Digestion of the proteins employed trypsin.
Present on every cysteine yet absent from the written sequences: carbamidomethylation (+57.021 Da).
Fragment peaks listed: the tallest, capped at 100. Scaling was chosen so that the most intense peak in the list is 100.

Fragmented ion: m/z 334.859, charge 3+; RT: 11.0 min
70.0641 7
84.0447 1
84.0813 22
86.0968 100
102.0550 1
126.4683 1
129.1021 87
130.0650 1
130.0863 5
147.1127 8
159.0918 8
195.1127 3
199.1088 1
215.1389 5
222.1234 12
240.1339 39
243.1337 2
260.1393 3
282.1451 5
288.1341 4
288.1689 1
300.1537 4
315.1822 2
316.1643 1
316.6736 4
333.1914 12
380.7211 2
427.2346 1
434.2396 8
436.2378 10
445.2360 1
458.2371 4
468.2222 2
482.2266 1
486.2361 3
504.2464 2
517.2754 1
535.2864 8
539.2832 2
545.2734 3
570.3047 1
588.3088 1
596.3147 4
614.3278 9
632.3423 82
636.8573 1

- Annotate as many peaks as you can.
  * 70.0641 = imm(P)
* 84.0447 = imm(E-H2O)
* 84.0813 = imm(K-NH3)
* 86.0968 = imm(L/I)
* 102.0550 = imm(E)
* 129.1021 = y1-H2O
* 130.0863 = y1-NH3
* 147.1127 = y1
* 159.0918 = imm(W)
* 199.1088 = internal-PT
* 215.1389 = a2
* 243.1337 = b2
* 260.1393 = internal-TW-CO
* 282.1451 = internal-PTT-H2O
* 288.1341 = internal-TW
* 300.1537 = internal-PTT
* 315.1822 = y2-H2O
* 316.1643 = y2-NH3
* 316.6736 = y5(2+)
* 333.1914 = y2
* 380.7211 = y6(2+)
* 434.2396 = y3
* 436.2378 = y7-H2O(2+)
* 486.2361 = internal-PTTW
* 517.2754 = y4-H2O
* 535.2864 = y4
* 614.3278 = y5-H2O
* 632.3423 = y5

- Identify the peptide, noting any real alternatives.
  LEKPTTWK
Estimated probability: 99%

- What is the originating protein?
  Oxidoreductase (SMACR_07984, A0A8S8ZMN3), residues 162 to 169.

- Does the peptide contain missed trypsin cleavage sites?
  The peptide contains none.